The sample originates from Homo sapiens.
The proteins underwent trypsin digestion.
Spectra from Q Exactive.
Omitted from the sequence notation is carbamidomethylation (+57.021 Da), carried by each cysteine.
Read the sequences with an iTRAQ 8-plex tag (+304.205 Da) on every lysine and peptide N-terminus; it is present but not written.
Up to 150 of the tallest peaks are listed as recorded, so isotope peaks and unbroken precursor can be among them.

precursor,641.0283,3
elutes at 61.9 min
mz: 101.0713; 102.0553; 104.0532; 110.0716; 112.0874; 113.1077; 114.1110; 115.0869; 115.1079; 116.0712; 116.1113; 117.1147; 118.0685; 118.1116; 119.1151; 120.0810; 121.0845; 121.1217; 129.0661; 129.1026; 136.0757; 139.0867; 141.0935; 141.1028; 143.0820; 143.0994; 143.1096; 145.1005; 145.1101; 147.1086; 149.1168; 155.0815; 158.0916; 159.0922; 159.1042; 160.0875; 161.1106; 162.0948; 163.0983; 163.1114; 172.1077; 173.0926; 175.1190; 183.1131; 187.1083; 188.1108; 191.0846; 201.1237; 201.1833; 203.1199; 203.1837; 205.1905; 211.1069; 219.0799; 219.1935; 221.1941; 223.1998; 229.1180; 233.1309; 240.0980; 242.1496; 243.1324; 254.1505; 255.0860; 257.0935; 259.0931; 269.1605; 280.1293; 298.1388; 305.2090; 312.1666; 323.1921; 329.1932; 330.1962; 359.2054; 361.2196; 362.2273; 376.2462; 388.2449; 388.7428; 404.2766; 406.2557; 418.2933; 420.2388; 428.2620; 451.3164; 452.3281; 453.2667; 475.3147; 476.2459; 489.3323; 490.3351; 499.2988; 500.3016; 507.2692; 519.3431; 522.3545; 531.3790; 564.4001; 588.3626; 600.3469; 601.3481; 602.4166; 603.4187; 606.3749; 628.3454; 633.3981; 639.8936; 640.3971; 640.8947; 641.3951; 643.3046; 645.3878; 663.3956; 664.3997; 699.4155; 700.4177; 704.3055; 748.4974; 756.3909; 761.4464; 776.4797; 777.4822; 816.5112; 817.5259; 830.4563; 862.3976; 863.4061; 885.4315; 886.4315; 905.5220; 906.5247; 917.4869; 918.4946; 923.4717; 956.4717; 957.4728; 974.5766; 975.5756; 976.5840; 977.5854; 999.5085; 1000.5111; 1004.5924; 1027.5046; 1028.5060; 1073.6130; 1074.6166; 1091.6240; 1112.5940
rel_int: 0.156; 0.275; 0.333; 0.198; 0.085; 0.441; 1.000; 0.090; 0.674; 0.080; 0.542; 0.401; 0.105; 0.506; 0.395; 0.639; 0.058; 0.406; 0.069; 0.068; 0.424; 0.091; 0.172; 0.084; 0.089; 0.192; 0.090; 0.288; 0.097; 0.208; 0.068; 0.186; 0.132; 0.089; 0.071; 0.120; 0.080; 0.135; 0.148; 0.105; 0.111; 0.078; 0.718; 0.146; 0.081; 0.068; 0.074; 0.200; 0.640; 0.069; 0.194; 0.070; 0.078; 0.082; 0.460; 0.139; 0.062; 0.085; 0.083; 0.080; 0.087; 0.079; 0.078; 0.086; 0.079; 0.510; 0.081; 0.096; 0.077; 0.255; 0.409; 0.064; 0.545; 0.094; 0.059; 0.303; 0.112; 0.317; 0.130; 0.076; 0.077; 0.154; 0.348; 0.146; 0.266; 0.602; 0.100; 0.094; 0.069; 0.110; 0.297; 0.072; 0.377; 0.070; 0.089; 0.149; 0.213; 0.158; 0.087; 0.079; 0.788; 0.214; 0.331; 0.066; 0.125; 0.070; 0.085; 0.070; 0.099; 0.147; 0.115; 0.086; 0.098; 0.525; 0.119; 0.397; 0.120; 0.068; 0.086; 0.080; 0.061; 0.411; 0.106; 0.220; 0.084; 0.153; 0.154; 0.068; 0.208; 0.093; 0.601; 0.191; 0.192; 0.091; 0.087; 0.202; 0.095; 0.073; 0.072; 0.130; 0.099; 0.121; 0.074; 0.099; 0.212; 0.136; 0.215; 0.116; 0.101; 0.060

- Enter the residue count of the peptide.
  Length: 16 residues.

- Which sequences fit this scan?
  TLSGLEVSMVTAVPGR
Probability: 99%
Not ruled out: n/a

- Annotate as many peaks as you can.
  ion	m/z
imm(E)	102.0553
imm(M)	104.0532
imm(R-NH3)	112.0874
reporter ion	113.1077
reporter ion	114.1110
reporter ion	115.1079
reporter ion	116.1113
reporter ion	117.1147
reporter ion	118.1116
reporter ion	119.1151
reporter ion	121.1217
y1-NH3	158.0916
y1	175.1190
VPG internal	254.1505
y3-NH3	312.1666
y3	329.1932
y3 iso1	330.1962
b1	406.2557
y4	428.2620
y5	499.2988
y5 iso1	500.3016
b2	519.3431
b3-H2O	588.3626
y6	600.3469
y6 iso1	601.3481
b3	606.3749
b4-H2O	645.3878
b4	663.3956
b4 iso1	664.3997
y7	699.4155
y7 iso1	700.4177
b5	776.4797
b5 iso1	777.4822
y8	830.4563
b6	905.5220
b6 iso1	906.5247
y9	917.4869
y9 iso1	918.4946
b7	1004.5924
b8-H2O	1073.6130
b8-H2O iso1	1074.6166
b8	1091.6240

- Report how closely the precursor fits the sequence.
  Against the calculated m/z of 641.0292, the error is -1.4 ppm.